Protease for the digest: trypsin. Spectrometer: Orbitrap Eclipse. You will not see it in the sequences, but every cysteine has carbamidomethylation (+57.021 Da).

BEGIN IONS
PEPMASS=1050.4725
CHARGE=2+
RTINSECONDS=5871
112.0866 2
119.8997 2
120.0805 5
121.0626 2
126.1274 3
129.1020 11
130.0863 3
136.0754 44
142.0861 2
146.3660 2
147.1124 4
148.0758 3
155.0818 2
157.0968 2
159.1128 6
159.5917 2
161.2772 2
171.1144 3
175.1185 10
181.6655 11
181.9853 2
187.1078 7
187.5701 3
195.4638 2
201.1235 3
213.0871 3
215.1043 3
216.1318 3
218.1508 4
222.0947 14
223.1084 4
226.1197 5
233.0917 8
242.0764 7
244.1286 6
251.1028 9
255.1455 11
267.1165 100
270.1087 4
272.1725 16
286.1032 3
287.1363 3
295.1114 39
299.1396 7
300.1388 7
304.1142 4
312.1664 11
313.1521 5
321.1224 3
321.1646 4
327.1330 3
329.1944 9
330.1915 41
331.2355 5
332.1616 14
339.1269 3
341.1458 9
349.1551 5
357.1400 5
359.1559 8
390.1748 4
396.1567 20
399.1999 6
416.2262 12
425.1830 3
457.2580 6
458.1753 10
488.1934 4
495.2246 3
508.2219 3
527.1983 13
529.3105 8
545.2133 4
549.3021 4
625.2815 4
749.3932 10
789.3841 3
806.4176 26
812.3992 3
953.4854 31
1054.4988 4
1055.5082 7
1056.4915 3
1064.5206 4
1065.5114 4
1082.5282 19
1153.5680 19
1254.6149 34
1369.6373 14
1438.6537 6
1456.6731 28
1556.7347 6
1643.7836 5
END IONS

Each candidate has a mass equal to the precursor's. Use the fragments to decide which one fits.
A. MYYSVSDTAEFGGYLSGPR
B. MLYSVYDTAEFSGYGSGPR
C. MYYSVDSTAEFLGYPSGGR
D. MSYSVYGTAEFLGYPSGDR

Option: A; peptide: MYYSVSDTAEFGGYLSGPR.

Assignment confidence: high, 99%
What each peak is:
  112.0866 Imm-R-NH3
  120.0805 Imm-F
  136.0754 Imm-Y
  155.0818 internal GP
  159.1128 internal SV-CO
  175.1185 y1+
  187.1078 internal SV
  201.1235 internal LS
  223.1084 internal YS-CO
  233.0917 internal YS-H2O
  251.1028 internal YS
  255.1455 y2-NH3+
  267.1165 a2+
  272.1725 y2+
  286.1032 internal SDT-H2O
  295.1114 b2+
  299.1396 internal YY-CO
  304.1142 internal SDT
  312.1664 y3-NH3+
  327.1330 internal YY
  329.1944 y3+
  399.1999 y4-NH3+
  416.2262 y4+
  425.1830 internal FGGY
  458.1753 b3+
  527.1983 b4-H2O+
  529.3105 y5+
  545.2133 b4+
  749.3932 y7+
  789.3841 y8-NH3+
  806.4176 y8+
  953.4854 y9+
  1064.5206 y10-H2O+
  1065.5114 y10-NH3+
  1082.5282 y10+
  1153.5680 y11+
  1254.6149 y12+
  1369.6373 y13+
  1438.6537 y14-H2O+
  1456.6731 y14+